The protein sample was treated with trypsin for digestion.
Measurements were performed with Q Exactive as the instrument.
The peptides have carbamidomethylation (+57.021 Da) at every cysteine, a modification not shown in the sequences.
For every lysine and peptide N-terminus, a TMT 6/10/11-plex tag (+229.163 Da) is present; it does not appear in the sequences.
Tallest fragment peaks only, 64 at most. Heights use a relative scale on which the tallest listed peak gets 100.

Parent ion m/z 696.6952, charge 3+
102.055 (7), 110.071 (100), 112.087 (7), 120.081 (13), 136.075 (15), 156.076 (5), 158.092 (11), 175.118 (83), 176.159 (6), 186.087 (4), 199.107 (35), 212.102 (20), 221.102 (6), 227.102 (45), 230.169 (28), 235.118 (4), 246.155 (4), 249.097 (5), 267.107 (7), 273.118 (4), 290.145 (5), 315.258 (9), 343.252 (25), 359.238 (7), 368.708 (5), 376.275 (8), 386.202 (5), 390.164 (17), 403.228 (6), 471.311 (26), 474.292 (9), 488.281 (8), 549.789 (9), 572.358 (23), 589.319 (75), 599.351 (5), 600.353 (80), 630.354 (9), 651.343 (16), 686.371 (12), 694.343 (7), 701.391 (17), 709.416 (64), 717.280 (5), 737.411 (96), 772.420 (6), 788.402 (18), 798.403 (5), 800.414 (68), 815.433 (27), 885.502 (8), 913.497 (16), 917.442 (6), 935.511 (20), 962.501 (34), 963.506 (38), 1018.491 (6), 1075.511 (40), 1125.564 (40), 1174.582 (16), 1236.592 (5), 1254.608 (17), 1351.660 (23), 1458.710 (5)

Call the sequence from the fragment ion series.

The precursor, m/z 696.6952 with charge state 3+, has neutral mass 2087.064 Da.

y ladder (C-terminus first), start = water + proton (19.018):
y1 175.118: +156.100 = R
y2 290.145: +115.027 = D
y3 403.228: +113.083 = L/I
y5 630.354: +227.126 = a gap, perhaps A + R, or L/I + N, or Q + V
y6 701.391: +71.037 = A
y7 815.433: +114.042 = N
y8 962.501: +147.068 = F
y9 1125.564: +163.063 = Y
y10 1254.608: +129.044 = E
y11 1351.660: +97.052 = P
Intact peptide (MH+) less the final y ion: 736.41 = an open gap

b series from the N-terminal end, starting value H+ (1.007):
b1 343.252: +342.245 = L/I with the terminal +229.16
b2 471.311: +128.059 = Q
b3 600.353: +129.042 = E
b4 737.411: +137.058 = H
b6 963.506: +226.095 = a gap, perhaps E + P
b 1458.710: +495.204 = an open gap

Combined: LQEHPEYFNA{227.126}LDR. These steps give only the mass of each gap. L stands for leucine or isoleucine, which have the same mass.

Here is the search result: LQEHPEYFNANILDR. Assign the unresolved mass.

NI accounts for the 227.126 gap (calc. 227.127).
Whole peptide: calculated 2087.064 Da, measured 2087.064.

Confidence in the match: 99%
Identified fragments: Imm-H 110.07, b4 737.41, y1 175.12, b3 600.35, a4 709.42, internal PE 227.10, y9 1125.56, b6 963.51, internal PE-CO 199.11, y8 962.50, whole tag 230.17, y7 815.43, b2 471.31, b1 343.25, y11 1351.66, a3 572.36, a6 935.51, internal PEY 390.16, y10 1254.61, y6 701.39, Imm-Y 136.08, Imm-F 120.08, y1-NH3 158.09, a1 315.26, y5 630.35, Imm-R-NH3 112.09, Imm-E 102.06, b9^2 694.34, internal EH 267.11, y3 403.23, b10 1458.71, y10-H2O 1236.59, y3-NH3 386.20, internal EH-H2O 249.10, y7-NH3 798.40, y2 290.15, internal NA 186.09, y2-NH3 273.12, internal HP 235.12